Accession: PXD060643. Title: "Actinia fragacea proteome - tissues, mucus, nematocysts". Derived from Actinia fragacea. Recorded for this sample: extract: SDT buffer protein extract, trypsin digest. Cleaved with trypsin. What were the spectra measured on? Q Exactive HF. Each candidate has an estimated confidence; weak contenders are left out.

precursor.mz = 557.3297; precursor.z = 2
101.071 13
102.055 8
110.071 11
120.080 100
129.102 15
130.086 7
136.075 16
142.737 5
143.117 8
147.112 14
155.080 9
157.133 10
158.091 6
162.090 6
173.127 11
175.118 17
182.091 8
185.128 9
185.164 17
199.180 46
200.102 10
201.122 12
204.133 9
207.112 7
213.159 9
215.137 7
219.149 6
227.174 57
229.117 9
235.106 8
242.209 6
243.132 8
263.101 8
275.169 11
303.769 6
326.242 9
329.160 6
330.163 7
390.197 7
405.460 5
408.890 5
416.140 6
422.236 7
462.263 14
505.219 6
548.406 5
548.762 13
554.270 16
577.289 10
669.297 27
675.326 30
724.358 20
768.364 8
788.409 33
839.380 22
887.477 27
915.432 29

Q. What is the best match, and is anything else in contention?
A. ILVLGLDDAGK (high)

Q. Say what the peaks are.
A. 227.174 = b2, 199.180 = a2, 788.409 = y8, 675.326 = y7, 887.477 = y9, 129.102 = y1-H2O, 147.112 = y1, 275.169 = y3, 326.242 = b3, 204.133 = y2, 390.197 = y4, 130.086 = y1-NH3, 505.219 = y5, 329.160 = y7-H2O 2+

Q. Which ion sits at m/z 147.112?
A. m/z 147.112 represents y1, namely the last residue (K), charge 1+.

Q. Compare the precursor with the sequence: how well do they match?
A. The calculated m/z equals 557.3293; accordingly, the error equals +0.6 ppm.

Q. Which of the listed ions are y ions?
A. y1, y2, y3, y4, y5, y7, y8 and y9.